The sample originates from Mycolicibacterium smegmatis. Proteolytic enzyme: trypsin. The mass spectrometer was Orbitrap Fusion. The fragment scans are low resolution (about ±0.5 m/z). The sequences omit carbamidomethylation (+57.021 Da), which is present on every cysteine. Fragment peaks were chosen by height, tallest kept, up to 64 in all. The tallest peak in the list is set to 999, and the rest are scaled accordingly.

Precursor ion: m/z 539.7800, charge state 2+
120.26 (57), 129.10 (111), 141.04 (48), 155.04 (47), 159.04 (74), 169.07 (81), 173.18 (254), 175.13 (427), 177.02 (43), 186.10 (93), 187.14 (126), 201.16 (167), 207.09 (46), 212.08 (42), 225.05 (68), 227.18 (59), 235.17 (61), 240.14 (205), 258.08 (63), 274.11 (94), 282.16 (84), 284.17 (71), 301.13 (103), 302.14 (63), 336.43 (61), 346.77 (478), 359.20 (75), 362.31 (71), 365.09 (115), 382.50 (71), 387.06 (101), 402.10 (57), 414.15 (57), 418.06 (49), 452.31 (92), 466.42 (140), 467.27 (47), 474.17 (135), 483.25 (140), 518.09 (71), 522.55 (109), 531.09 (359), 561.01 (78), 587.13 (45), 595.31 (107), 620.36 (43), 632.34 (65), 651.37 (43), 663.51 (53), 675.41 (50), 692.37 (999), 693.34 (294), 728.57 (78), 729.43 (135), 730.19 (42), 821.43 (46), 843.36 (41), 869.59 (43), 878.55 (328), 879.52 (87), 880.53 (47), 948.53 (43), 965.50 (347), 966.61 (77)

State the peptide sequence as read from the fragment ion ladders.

The precursor m/z of 539.7800 at charge 2+ translates to a neutral mass of 1077.545 Da.

y series (read from the C-terminus; start 19.018, water plus a proton):
y1 175.13: +156.11 = R
y3 466.42: +291.29 = a gap that could be C(+57.02) + M, or K/Q + Y
y4 595.31: +128.89 = E
y5 692.37: +97.06 = P
y6 821.43: +129.06 = E
y7 878.55: +57.12 = G
y8 965.50: +86.95 = S
Difference between MH+ and the last y ion: 113.05 = L/I

b series (read from the N-terminus; start 1.007, a proton):
b2 201.16: +200.15 = a gap that could be A + E, or L/I + S, or T + V
b3 258.08: +56.92 = G
b4 387.06: +128.98 = E

Together the steps give LSGEPE[291.29]R, with each open stretch written as its mass. L = Leu or Ile.

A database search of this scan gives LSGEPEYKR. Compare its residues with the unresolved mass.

Gap 291.29 -> YK (291.158)
The whole peptide comes to 1077.545 Da, against 1077.545 measured.

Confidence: 99%
Matched peaks: y5 at 692.37, y5^2 at 346.77, y1 at 175.13, precursor-H2O^2 at 531.09, y8 at 965.50, y7 at 878.55, y5+i at 693.34, a2 at 173.18, b3-H2O at 240.14, b2 at 201.16, y3 at 466.42, y8^2 at 483.25, y4 at 595.31, b4 at 387.06, y7+i at 879.52, y8+i at 966.61, a4 at 359.20, b3 at 258.08, y5-NH3 at 675.41, y3+i at 467.27, y6 at 821.43, y8-NH3 at 948.53